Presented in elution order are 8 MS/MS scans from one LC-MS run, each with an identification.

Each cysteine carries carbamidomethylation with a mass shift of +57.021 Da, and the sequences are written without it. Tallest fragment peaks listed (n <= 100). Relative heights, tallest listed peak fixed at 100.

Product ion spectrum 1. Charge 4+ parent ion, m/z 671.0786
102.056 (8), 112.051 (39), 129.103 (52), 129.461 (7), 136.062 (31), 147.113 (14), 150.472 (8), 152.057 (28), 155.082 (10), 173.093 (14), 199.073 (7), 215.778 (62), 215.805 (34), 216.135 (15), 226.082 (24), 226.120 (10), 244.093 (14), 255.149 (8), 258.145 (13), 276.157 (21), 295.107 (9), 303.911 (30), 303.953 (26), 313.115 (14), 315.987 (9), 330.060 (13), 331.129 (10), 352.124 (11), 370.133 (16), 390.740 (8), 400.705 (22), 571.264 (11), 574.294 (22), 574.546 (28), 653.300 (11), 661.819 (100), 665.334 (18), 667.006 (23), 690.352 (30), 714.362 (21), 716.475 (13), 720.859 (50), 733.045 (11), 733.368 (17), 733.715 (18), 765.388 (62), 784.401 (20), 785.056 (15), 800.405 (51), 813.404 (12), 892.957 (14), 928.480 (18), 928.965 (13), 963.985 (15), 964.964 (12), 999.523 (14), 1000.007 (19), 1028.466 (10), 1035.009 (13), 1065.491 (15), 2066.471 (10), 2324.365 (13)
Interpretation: ENSGPGAAAAAESKPAAGESKPTGGQQGR
Probability: 90%
Next best: n/a
Elemental formula: C108H177N37O43 | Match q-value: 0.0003 | Measured neutral mass: 2680.285 Da
Annotated peaks:
ion	m/z
y8+	800.405
y8++	400.705
y9+	928.480
y15++	720.859
y18++	892.957
y20++	963.985
y21++	999.523
y22++	1035.009
y22+++	690.352
y24+++	733.045
y25+++	765.388
y26+++	784.401
y27+++	813.404
b2+	244.093
b3+	331.129
b2-H2O+	226.082
b3-H2O+	313.115
b4-H2O+	370.133
a1+	102.056
internal PGA	226.120

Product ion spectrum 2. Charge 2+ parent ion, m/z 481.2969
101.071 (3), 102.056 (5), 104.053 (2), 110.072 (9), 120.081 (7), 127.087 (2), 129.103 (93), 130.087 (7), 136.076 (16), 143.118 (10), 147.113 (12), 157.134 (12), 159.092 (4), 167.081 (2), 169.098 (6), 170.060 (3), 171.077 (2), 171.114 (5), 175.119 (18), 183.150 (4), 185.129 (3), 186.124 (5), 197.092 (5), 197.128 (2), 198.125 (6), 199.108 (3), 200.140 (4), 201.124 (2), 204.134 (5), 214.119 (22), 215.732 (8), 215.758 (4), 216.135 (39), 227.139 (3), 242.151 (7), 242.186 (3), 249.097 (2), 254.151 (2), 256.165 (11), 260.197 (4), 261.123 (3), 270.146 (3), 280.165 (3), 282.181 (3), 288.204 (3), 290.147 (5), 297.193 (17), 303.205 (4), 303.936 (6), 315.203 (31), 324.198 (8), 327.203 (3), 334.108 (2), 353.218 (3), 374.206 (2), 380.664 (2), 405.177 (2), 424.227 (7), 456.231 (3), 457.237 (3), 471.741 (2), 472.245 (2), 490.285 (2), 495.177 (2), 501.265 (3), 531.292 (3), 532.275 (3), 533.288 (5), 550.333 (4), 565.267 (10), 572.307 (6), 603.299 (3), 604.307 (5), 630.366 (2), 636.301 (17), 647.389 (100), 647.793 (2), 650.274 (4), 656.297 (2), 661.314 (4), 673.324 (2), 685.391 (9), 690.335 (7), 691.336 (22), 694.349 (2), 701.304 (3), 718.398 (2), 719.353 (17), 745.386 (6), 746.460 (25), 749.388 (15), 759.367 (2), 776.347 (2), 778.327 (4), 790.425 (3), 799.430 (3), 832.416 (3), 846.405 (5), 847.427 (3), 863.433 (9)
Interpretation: SKVPYIVR
Probability: 95%
Next best: n/a
Elemental formula: C45H76N12O11 | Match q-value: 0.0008 | Measured neutral mass: 960.579 Da
Annotated peaks:
ion	m/z
y1+	175.119
y4+	550.333
y5+	647.389
y5++	324.198
y6+	746.460
b2+	216.135
b3+	315.203
y5-NH3+	630.366
b2-H2O+	198.125
b2-NH3+	199.108
b3-H2O+	297.193
internal PYI	374.206
Imm-Y	136.076

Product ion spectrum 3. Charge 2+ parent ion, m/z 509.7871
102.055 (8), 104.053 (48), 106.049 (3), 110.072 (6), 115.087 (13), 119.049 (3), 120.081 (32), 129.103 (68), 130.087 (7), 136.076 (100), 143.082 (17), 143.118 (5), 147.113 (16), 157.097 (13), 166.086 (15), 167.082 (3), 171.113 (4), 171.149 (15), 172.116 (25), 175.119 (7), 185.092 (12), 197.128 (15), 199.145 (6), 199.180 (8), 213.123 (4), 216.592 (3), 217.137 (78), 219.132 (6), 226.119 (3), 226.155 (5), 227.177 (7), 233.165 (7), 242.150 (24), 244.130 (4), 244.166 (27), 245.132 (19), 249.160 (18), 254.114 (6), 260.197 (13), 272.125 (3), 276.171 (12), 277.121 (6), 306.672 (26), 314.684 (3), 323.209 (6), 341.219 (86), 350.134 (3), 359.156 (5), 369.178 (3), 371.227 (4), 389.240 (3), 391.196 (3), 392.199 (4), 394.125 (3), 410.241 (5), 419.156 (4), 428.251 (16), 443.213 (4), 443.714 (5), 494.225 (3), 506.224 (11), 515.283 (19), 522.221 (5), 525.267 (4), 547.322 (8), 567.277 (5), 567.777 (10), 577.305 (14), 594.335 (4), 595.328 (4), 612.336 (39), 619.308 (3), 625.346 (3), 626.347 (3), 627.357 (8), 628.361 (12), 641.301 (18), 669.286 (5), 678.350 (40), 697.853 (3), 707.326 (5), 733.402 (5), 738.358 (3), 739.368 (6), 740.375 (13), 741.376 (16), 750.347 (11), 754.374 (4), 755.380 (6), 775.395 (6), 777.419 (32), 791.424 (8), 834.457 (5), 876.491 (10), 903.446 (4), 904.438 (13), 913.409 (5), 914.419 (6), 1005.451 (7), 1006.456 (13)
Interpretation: AAVVTGMELK
Probability: 99%
Next best: n/a
Elemental formula: C44H79N11O14S | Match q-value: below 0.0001 | Measured neutral mass: 1017.560 Da
Annotated peaks:
ion	m/z
y1+	147.113
y2+	260.197
y3+	389.240
y5+	577.305
y6+	678.350
y7+	777.419
y8+	876.491
b2+	143.082
b3+	242.150
b4+	341.219
y1-H2O+	129.103
y1-NH3+	130.087
y3-H2O+	371.227
b4-H2O+	323.209
a2+	115.087
Imm-E	102.055
Imm-M	104.053
Likely also present: MLFKDDYPSSPPK (3+, m/z 508.92): y2+ 244.166, b2+ 245.132, b3+ 392.199, y4+ 428.251, y5+ 515.283, y6+ 612.336, b6+ 750.347, y7+ 775.395, b7+ 913.409, y9+ 1005.451

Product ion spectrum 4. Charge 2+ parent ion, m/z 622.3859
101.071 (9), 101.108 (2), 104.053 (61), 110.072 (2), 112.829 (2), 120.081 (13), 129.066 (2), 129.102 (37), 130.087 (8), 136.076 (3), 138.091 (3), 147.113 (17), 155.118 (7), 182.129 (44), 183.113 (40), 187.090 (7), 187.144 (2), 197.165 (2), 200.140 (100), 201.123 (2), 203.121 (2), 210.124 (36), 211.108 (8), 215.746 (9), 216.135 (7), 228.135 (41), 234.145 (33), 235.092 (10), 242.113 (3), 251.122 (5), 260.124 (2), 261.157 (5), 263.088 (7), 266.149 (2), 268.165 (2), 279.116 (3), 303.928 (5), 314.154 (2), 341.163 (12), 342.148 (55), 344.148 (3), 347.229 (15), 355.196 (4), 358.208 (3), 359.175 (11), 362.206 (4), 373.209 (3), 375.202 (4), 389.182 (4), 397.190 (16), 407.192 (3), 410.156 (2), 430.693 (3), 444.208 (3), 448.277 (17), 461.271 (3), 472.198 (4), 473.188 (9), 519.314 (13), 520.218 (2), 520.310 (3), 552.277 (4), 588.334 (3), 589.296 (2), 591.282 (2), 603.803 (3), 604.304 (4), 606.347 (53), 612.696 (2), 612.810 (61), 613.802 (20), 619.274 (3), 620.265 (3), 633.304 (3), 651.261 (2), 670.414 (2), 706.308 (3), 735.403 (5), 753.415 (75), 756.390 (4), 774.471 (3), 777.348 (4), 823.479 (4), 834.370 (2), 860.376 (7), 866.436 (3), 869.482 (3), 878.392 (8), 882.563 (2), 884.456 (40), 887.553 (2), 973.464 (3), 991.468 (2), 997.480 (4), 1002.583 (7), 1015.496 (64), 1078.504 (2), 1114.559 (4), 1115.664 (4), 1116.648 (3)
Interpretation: KLDLSIIVTNK
Probability: 90%
Next best: n/a
Elemental formula: C56H102N14O17 | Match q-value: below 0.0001 | Measured neutral mass: 1242.757 Da
Annotated peaks:
ion	m/z
y1+	147.113
y2+	261.157
y3+	362.206
y4+	461.271
y7+	774.471
y8+	887.553
y9+	1002.583
y10+	1115.664
b6+	670.414
b8+	882.563
y1-H2O+	129.102
y1-NH3+	130.087
a1+	101.108
Likely also present: QVMMFSATLSK (2+, m/z 621.82): b2+ 228.135, y2+ 234.145, y3+ 347.229, b3+ 359.175, y4+ 448.277, y5+ 519.314, y6+ 606.347, y7+ 753.415, y8+ 884.456, y9+ 1015.496, y10+ 1114.559

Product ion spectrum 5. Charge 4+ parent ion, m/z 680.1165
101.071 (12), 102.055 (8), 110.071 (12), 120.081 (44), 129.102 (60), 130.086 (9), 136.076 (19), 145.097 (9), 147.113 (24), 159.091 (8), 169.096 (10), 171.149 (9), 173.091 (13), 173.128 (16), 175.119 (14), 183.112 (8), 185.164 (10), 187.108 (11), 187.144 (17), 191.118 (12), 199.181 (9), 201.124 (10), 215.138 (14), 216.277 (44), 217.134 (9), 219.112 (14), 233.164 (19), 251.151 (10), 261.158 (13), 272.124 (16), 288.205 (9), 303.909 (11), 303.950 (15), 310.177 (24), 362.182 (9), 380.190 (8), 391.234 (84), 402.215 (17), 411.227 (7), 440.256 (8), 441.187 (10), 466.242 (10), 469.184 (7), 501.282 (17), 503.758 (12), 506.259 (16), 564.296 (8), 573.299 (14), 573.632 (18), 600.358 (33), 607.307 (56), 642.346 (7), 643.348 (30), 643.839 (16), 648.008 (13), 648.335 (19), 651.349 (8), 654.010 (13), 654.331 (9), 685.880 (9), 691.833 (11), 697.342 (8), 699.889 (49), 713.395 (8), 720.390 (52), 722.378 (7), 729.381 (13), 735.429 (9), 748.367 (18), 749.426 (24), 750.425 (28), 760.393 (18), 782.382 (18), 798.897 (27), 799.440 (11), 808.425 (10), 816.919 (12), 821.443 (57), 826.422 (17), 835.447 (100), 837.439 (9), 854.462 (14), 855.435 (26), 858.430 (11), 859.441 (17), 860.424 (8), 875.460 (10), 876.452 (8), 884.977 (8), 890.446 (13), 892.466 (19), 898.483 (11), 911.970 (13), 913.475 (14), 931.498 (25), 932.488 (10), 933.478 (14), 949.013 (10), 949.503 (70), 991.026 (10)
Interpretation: KCIVVEEGKEILVGDVGATITDPFK
Probability: 99%
Next best: n/a
Elemental formula: C121H201N29O39S | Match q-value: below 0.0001 | Measured neutral mass: 2716.437 Da
Annotated peaks:
ion	m/z
y1+	147.113
y3+	391.234
y4+	506.259
y5+	607.307
y6+	720.390
y7+	821.443
y7++	411.227
y8+	892.466
y9+	949.503
b3+	402.215
b4+	501.282
b4++	251.151
b5+	600.358
b7+	858.430
b11++	643.348
b12++	699.889
b13++	749.426
b15++	835.447
b16++	884.977
b17++	913.475
b18++	949.013
y1-H2O+	129.102
y1-NH3+	130.086
y8-NH3+	875.460
y9-H2O+	931.498
y9-NH3+	932.488
y9-H2O++	466.242
y11-H2O++	573.299
y13-H2O++	651.349
b16-NH3++	876.452
b19-NH3++	991.026
internal AT-CO	145.097
internal AT	173.091
internal TI-CO	187.144
internal TI	215.138
internal VGD	272.124
Imm-E	102.055
Imm-F	120.081

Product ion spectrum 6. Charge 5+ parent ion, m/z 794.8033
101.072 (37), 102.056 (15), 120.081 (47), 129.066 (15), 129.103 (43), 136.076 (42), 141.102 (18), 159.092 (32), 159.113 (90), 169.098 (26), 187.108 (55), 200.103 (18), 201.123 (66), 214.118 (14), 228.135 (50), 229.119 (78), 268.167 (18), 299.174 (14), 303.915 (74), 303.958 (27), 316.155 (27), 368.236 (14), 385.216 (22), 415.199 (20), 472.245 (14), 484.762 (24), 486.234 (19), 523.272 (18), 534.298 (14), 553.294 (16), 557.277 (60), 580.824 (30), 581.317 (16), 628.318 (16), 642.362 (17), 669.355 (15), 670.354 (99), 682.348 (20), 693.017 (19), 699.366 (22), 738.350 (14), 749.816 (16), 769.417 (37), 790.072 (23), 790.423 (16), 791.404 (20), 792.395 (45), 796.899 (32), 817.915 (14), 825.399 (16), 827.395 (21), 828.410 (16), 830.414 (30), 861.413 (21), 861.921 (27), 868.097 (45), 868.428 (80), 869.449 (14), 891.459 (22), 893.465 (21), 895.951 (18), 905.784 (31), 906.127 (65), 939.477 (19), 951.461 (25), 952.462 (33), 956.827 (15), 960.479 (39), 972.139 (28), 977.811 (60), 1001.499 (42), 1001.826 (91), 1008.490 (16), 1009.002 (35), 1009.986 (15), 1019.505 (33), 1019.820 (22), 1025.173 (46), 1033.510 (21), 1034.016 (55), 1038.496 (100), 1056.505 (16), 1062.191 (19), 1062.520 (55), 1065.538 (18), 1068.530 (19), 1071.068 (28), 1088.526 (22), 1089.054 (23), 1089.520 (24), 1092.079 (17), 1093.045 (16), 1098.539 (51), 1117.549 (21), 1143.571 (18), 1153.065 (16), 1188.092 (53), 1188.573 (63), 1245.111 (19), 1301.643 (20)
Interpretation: VEWAALVQAADTLNLAEVPKEPTEGYEHDETFLRK
Probability: 90%
Next best: n/a
Elemental formula: C178H273N45O58 | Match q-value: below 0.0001 | Measured neutral mass: 3968.980 Da
Annotated peaks:
ion	m/z
y8++	523.272
y14++	861.413
y17++	1038.496
y20++	1188.092
y20+++	792.395
y22++	1301.643
y22+++	868.097
y23+++	905.784
y24+++	939.477
y25+++	977.811
y26+++	1001.499
y27+++	1025.173
b2+	229.119
b3+	415.199
b4+	486.234
b5+	557.277
b6+	670.354
b7+	769.417
y1-H2O+	129.103
y7-NH3+	891.459
y19-H2O++	1143.571
a2+	201.123
a6+	642.362
prec-NH3^5	791.404
internal PKEPT	553.294
Imm-Q	101.072
Imm-E	102.056
Imm-F	120.081
Imm-Y	136.076
Imm-W	159.092
y14++ iso1	861.921
y22+++ iso1	868.428
y26+++ iso1	1001.826

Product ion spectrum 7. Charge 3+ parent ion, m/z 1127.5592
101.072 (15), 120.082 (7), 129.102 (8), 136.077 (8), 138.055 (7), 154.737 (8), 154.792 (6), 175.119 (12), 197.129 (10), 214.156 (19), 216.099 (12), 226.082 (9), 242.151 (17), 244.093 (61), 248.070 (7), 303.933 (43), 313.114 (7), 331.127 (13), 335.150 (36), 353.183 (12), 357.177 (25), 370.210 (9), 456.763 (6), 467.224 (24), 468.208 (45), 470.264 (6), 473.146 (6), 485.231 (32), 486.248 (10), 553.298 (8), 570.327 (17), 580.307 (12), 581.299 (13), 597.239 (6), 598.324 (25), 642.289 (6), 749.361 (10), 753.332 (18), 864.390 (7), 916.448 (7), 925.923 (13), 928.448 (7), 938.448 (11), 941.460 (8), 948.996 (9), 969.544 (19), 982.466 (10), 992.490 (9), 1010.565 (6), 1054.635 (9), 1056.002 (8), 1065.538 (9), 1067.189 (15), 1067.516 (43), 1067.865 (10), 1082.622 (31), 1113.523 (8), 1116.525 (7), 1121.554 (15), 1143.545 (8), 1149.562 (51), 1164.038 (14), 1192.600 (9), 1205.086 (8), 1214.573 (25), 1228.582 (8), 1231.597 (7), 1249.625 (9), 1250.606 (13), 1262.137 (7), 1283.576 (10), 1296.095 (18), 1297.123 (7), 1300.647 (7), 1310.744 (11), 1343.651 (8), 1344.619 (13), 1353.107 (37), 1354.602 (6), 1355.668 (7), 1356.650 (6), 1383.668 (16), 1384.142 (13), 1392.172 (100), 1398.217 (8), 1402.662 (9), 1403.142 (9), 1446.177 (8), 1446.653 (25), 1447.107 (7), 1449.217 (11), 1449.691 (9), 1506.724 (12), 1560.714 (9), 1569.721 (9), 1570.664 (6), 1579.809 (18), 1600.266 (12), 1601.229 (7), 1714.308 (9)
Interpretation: QIQDLPSTSLPQMNLVEMYSLKDEMNSLR
Probability: 99%
Next best: n/a
Elemental formula: C144H238N38O49S3 | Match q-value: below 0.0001 | Measured neutral mass: 3379.656 Da
Annotated peaks:
ion	m/z
y1+	175.119
y6+	749.361
y7+	864.390
y8+	992.490
y9++	553.298
y10+	1192.600
y11+	1355.668
y19++	1149.562
y21++	1249.625
y23++	1343.651
y24++	1392.172
b2+	242.151
b3+	370.210
b4+	485.231
b5+	598.324
y24-NH3++	1383.668
b3-NH3+	353.183
b4-H2O+	467.224
b4-NH3+	468.208
b5-H2O+	580.307
b5-NH3+	581.299
a1+	101.072
a2+	214.156
a5+	570.327
prec-H2O+++	1121.554
internal IQD	357.177
internal IQDL	470.264
Imm-Y	136.077
Likely also present: NESCSVNYTTDFIYQLYSEEGKGVFDCR (3+, m/z 1127.83): b2+ 244.093, b3+ 331.127, y2+ 335.150, y6+ 753.332, y8+ 938.448, y11+ 1283.576

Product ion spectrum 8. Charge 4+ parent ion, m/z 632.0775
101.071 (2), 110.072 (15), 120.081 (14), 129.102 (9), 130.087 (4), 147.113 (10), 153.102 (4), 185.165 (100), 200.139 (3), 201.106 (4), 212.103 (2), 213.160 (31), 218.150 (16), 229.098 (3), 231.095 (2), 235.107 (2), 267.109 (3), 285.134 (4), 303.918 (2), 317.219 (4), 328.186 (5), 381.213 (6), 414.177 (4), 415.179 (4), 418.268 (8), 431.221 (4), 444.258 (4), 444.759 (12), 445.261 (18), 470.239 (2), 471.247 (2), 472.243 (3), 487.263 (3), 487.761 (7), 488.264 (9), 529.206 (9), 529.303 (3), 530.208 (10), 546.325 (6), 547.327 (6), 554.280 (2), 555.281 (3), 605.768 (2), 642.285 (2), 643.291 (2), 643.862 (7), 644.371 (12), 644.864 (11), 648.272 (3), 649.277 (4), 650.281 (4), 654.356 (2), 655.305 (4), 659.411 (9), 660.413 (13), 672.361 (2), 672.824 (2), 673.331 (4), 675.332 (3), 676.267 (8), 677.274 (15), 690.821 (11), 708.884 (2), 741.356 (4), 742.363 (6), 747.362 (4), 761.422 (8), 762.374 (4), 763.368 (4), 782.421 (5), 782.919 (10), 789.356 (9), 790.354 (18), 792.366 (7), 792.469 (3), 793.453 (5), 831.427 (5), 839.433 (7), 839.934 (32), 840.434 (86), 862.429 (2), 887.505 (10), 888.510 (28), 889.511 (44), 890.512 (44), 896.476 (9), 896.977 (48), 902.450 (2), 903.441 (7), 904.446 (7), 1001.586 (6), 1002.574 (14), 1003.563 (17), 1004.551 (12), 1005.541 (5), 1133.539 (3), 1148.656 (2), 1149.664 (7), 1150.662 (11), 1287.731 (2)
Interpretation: GDLSGHFEHVMVALVTAPALFDAK
Probability: 90%
Next best: n/a
Elemental formula: C115H177N29O33S | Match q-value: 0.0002 | Measured neutral mass: 2524.281 Da
Annotated peaks:
ion	m/z
y1+	147.113
y2+	218.150
y7+	761.422
y7++	381.213
b11++	605.768
b12++	655.305
b13++	690.821
b14++	747.362
y1-H2O+	129.102
y1-NH3+	130.087
y2-H2O+	200.139
Imm-H	110.072
Imm-F	120.081

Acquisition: Biological source: Mus musculus. Proteolysis was carried out with trypsin. Instrument used: Q Exactive HF-X. Fragmentation used: HCD.